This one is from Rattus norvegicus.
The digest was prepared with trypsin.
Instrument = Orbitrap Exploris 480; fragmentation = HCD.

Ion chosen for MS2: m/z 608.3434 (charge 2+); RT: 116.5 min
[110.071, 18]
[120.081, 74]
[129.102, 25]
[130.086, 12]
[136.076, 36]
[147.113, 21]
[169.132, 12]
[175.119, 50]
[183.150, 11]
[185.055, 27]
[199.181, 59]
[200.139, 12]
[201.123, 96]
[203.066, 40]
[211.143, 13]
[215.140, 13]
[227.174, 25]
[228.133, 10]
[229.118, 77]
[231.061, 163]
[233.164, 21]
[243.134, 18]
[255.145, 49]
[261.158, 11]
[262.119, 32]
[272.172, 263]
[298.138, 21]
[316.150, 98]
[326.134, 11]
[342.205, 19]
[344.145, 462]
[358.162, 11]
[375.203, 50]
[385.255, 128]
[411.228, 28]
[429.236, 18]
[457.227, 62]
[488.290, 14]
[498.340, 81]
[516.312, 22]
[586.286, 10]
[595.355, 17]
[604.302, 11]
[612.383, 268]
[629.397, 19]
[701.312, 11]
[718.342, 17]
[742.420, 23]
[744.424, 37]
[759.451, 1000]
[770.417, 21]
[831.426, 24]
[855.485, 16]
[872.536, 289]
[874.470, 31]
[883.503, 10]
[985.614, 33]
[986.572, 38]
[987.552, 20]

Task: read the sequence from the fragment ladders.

With m/z 608.3434 and charge 2+, the precursor has a neutral mass of 1214.672 Da.

The y ladder begins at 19.018 (water plus a proton) and is read from the C-terminus:
y1 175.119: +156.101 = R
y2 272.172: +97.053 = P
y3 385.255: +113.083 = L/I
y4 498.340: +113.085 = L/I
y5 612.383: +114.043 = N
y6 759.451: +147.068 = F
y7 872.536: +113.085 = L/I
y8 985.614: +113.078 = L/I
Final y -> MH+: 230.07 = maybe D + D

The b-ion series, read from the N-terminus, with a start of 1.007 (one proton):
b2 231.061: +230.054 = maybe D + D
b3 344.145: +113.084 = L/I
b4 457.227: +113.082 = L/I
b5 604.302: +147.075 = F
b6 718.342: +114.040 = N
b7 831.426: +113.084 = L/I
Last b ion to MH+ minus water: 366.24 = an open gap

What the steps support is (230.054 Da)LLFNLLPR; they leave the rest open. Leu and Ile weigh the same, so both are written L.

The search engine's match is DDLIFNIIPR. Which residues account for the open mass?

230.054 Da is DD, whose residues add up to 230.054.
Its calculated mass is 1214.666 Da, and the precursor gives 1214.672.

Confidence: almost certain, 99%
Peak assignments:
| m/z | ion |
|---|---|
| 759.451 | y6 |
| 344.145 | b3 |
| 872.536 | y7 |
| 612.383 | y5 |
| 272.172 | y2 |
| 231.061 | b2 |
| 385.255 | y3 |
| 316.150 | a3 |
| 201.123 | internal DL-CO |
| 498.340 | y4 |
| 229.118 | internal DL |
| 120.081 | Imm-F |
| 457.227 | b4 |
| 199.181 | internal LI-CO |
| 375.203 | internal IFN |
| 175.119 | y1 |
| 255.145 | y2-NH3 |
| 203.066 | a2 |
| 985.614 | y8 |
| 262.119 | internal FN |
| 227.174 | internal LI |
| 831.426 | b7 |
| 742.420 | y6-NH3 |
| 233.164 | internal IF-CO |
| 342.205 | internal DLI |
| 429.236 | a4 |
| 718.342 | b6 |
| 595.355 | y5-NH3 |
| 488.290 | internal LIFN |
| 211.143 | internal IP |
| 200.139 | internal NI-CO |
| 701.312 | b6-NH3 |
| 604.302 | b5 |
| 261.158 | internal IF |
| 326.134 | b3-H2O |
| 183.150 | internal IP-CO |
| 586.286 | b5-H2O |
| 228.133 | internal NI |